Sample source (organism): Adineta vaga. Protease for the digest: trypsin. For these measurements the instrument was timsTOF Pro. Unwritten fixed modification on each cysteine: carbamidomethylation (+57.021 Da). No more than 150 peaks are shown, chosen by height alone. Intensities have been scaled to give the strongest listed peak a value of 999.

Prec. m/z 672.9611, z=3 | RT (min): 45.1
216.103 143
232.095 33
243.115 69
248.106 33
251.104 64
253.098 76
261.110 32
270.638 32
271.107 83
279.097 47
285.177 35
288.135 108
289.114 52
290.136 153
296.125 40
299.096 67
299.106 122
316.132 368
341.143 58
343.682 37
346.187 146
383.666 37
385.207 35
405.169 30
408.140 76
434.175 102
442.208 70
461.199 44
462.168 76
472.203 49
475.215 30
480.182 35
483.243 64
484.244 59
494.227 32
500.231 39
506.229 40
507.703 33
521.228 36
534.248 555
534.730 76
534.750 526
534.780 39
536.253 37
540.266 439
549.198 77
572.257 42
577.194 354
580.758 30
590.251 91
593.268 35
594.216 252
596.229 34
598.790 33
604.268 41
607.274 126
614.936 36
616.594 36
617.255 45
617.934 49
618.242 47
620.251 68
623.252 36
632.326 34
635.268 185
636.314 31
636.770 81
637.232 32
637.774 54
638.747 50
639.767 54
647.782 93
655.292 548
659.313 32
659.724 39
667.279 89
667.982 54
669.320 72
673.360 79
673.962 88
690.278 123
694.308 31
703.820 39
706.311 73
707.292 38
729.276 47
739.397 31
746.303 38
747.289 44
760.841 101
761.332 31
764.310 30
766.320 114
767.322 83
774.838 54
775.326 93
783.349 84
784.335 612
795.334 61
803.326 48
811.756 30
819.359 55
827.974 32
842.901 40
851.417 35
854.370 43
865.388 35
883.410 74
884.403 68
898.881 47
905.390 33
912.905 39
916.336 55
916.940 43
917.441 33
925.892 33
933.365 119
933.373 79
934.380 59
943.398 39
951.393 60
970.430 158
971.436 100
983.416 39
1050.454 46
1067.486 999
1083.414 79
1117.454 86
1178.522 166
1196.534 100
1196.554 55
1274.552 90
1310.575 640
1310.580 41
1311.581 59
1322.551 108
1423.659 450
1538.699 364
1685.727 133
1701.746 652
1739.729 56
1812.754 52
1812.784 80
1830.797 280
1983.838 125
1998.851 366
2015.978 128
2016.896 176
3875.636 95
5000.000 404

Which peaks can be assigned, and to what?
346.187 → y(3)
483.243 → y(4)
540.266 → y(5)
270.638 → y(5) 2+
655.292 → y(6)
883.410 → y(8)
442.208 → y(8) 2+
970.430 → y(9)
1067.486 → y(10)
534.248 → y(10) 2+
1196.534 → y(11)
1310.575 → y(12)
1423.659 → y(13)
1538.699 → y(14)
1701.746 → y(15)
1830.797 → y(16)
316.132 → b(2)
594.216 → b(4)
707.292 → b(5)
865.388 → y(8)-H2O
1050.454 → y(10)-NH3
1178.522 → y(11)-H2O
590.251 → y(11)-NH3 2+
703.820 → y(13)-NH3 2+
760.841 → y(14)-H2O 2+
761.332 → y(14)-NH3 2+
1812.784 → y(16)-H2O
803.326 → b(6)-H2O
933.365 → b(7)-NH3
1117.454 → b(9)-NH3
288.135 → a(2)
667.279 → p-NH3 3+
251.104 → internal YD-CO
279.097 → internal YD
408.140 → internal EYD
472.203 → internal DLNE
506.229 → internal YDLN
521.228 → internal EYDL
534.750 → y(10) 2+ M+1
971.436 → y(9) M+1
1311.581 → y(12) M+1

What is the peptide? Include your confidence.
WEYDLNEPSIDDGHNGR
Assignment confidence: very high

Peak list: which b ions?
b2, b4 and b5.

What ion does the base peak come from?
mz=1067.486; ion=y(10); description=the last 10 residues (PSIDDGHNGR), charge 1+